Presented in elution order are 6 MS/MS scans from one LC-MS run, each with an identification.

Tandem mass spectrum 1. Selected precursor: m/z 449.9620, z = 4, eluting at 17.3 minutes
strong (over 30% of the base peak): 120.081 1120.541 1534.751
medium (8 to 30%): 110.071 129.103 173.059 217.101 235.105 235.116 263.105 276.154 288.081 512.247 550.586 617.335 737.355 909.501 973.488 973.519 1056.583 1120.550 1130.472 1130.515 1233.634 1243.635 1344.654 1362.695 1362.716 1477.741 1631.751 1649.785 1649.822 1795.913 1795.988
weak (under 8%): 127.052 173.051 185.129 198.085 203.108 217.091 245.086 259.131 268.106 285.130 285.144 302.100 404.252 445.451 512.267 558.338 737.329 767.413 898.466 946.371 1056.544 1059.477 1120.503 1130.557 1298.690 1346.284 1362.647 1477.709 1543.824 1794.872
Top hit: FDGDEIFHVDM[+15.9949]AKKE, probability 99%
PTMs: oxidation on M11
Calculated mass: 1795.8087 Da
Intensity explained: 53%
Assignments:
- y2, 276.154
- y3, 404.252
- y6, 737.355
- y8, 973.488
- y9, 1120.550
- y10, 1233.634
- y10^2, 617.335
- y11, 1362.695
- y12, 1477.709
- y13, 1534.751
- y13^3, 512.247
- b2, 263.105
- b14, 1649.785
- b14^3, 550.586
- y2-NH3, 259.131
- y9-CH4SO, 1056.544
- y11-CH4SO, 1298.690
- y11-H2O, 1344.654
- b14-H2O, 1631.751
- a2, 235.105
- p-H2O^4, 445.451
- int DG, 173.059
- int DGD, 288.081
- int GDE, 302.100
- imm(H), 110.071
- imm(F), 120.081

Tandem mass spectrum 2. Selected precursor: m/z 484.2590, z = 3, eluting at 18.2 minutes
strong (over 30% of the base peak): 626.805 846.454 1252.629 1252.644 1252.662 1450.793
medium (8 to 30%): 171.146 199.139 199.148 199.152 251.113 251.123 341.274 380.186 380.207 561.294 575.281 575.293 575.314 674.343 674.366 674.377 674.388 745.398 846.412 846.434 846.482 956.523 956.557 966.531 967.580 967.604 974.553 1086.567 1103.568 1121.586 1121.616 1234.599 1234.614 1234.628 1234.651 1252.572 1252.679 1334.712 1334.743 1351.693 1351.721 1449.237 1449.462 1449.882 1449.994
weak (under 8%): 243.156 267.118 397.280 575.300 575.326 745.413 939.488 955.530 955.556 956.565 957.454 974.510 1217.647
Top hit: VVMFQTAVGHSFK, probability 99%
PTMs: none
Calculated mass: 1449.7439 Da
Intensity explained: 37%
Assignments:
- y5, 575.293
- y6, 674.366
- y7, 745.398
- y8, 846.454
- y9, 974.510
- y10, 1121.586
- y10^2, 561.294
- y11, 1252.629
- y11^2, 626.805
- y12, 1351.693
- b2, 199.148
- y4-NH3^2, 251.123
- y9-H2O, 956.523
- y10-H2O, 1103.568
- y11-H2O, 1234.599
- a2, 171.146

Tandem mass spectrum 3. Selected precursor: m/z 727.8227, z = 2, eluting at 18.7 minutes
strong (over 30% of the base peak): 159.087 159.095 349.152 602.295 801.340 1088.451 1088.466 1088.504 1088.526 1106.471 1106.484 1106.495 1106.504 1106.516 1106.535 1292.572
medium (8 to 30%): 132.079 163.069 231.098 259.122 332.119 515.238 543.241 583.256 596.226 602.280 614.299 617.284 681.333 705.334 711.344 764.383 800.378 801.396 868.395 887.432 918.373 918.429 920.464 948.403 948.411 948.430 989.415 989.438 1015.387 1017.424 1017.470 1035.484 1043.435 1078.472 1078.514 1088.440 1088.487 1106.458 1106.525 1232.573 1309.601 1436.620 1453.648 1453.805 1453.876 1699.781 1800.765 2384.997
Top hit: VTEYHGNFSAWSG, probability 90%
PTMs: none
Calculated mass: 1453.6262 Da
Intensity explained: 16%
Assignments:
- y2, 163.069
- y3, 349.152
- b7, 801.340
- b8, 948.430
- b9, 1035.484
- b10, 1106.495
- b11, 1292.572
- b9-H2O, 1017.424
- b10-H2O, 1088.487
- a10, 1078.514

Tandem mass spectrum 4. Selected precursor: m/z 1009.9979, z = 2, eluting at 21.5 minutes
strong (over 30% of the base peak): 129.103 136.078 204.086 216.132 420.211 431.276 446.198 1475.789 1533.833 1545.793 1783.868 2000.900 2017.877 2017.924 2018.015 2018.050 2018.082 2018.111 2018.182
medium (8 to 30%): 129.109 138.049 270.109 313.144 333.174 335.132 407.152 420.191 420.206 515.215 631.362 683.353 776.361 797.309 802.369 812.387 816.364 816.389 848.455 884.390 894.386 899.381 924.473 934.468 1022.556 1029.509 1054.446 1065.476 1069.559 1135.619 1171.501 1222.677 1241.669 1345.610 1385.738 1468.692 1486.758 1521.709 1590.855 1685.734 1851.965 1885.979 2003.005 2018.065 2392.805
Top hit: DSKDSTYSLSSTLTLSKAD, probability 99%
PTMs: none
Calculated mass: 2017.9692 Da
Intensity explained: 23%
Assignments:
- y3, 333.174
- y4, 420.211
- y8, 848.455
- y10, 1022.556
- y11, 1135.619
- y12, 1222.677
- y13, 1385.738
- y14, 1486.758
- b4, 446.198
- b7, 797.309
- b8, 884.390
- b11, 1171.501
- b18, 1885.979
- b3-H2O, 313.144
- b5-H2O, 515.215
- b14-H2O, 1468.692
- b18-H2O^2, 934.468
- imm(Y), 136.078

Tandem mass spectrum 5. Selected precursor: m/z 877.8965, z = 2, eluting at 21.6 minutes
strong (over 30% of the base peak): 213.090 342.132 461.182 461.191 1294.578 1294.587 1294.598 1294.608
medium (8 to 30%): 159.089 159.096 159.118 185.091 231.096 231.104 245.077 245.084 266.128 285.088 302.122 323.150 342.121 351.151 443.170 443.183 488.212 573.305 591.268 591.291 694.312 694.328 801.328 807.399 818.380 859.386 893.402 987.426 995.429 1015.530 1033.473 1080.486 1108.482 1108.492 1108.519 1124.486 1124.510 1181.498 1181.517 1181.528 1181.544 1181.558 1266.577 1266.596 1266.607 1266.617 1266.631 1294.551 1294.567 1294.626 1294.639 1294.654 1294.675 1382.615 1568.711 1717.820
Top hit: SVWDYAHQHGIPDET, probability 99%
PTMs: none
Calculated mass: 1753.7696 Da
Intensity explained: 33%
Assignments:
- y4, 461.191
- y9, 1033.473
- y12, 1382.615
- y13, 1568.711
- b4, 488.212
- b7, 859.386
- b8, 987.426
- b9, 1124.486
- b10, 1181.517
- b10^2, 591.268
- b11, 1294.598
- b14^2, 818.380
- y2-H2O, 231.096
- y4-H2O, 443.183
- a2, 159.118
- a11, 1266.607
- int QHG, 323.150
- int PDE, 342.132
- imm(W), 159.089

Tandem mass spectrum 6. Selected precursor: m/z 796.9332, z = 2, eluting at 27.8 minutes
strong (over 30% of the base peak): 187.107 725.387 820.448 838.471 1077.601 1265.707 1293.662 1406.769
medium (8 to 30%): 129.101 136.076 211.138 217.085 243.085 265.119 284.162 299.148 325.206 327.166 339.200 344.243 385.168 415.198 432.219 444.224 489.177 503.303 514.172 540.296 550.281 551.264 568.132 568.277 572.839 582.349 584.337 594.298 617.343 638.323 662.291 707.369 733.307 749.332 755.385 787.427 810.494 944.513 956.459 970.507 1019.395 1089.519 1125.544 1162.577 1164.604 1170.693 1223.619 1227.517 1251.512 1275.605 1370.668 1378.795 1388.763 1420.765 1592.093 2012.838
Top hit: LPPGTTGTLPAASELPA, probability 90%
PTMs: none
Calculated mass: 1591.8457 Da
Intensity explained: 36%
Assignments:
- y2, 187.107
- y8, 755.385
- b2, 211.138
- b8, 725.387
- b9, 838.471
- b12, 1077.601
- b13, 1164.604
- b14, 1293.662
- b15, 1406.769
- b8-H2O, 707.369
- b9-H2O, 820.448
- b15-H2O, 1388.763
- int PAAS, 327.166

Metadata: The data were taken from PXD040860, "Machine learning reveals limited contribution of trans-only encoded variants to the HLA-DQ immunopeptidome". This one is from Homo sapiens. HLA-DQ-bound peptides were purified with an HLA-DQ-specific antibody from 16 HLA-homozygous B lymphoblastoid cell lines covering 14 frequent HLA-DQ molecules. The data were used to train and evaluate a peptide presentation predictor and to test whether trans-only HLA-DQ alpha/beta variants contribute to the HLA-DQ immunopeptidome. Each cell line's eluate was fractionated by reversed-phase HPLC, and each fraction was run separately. Recorded for this sample: run type: fraction series; strain: IHW09075; material: HLA-homozygous B lymphoblastoid cells; medium: RPMI with 15% fetal bovine serum and sodium pyruvate; extract: HLA-DQ-bound peptides (SPVL3 antibody affinity eluate); fraction: RP-HPLC fraction 21. Protease: none. Instrument for these spectra: TripleTOF 5600.